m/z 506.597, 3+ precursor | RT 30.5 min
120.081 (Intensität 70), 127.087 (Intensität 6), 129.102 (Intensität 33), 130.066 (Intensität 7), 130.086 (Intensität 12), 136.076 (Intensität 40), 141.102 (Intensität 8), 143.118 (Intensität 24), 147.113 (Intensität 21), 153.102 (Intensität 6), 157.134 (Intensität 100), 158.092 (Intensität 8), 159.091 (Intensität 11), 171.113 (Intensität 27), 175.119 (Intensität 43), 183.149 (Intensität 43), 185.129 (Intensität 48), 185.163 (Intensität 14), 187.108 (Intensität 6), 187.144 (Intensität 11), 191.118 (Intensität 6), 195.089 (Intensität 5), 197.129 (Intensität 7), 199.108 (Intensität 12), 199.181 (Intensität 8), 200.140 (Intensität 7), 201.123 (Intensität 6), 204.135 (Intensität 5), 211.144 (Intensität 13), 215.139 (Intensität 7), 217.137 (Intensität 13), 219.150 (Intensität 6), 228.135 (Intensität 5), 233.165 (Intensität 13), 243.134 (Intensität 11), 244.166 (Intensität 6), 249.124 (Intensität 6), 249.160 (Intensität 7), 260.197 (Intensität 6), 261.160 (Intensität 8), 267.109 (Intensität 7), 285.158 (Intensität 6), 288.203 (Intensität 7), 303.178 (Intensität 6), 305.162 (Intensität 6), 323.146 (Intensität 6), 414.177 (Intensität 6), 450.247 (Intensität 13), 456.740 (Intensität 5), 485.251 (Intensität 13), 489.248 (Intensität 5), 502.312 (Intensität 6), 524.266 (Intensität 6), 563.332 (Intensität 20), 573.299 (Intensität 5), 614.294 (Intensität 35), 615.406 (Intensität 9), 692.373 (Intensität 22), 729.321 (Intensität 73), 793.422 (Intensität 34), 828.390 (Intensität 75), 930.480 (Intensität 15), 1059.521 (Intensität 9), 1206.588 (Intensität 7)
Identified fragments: 120.081 = imm. F | 158.092 = y1-NH3 | 171.113 = a2 | 175.119 = y1 | 199.108 = b2 | 303.178 = y2 | 414.177 = int(FEH) | 450.247 = y3 | 456.740 = y7-H2O 2+ | 563.332 = y4 | 692.373 = y5 | 793.422 = y6 | 930.480 = y7 | 1059.521 = y8 | 1206.588 = y9
Top candidate: TPIFEHTELFQR (very strong)
PTMs: none
Molecular formula: C70H104N18O20
Calculated mass: 1516.7674 Da
Bond coverage: 10 of 11
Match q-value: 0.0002
Order not shown by the fragments: T1-P2

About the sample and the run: Protease: trypsin. The instrument was Q Exactive HF, and the fragmentation method was HCD.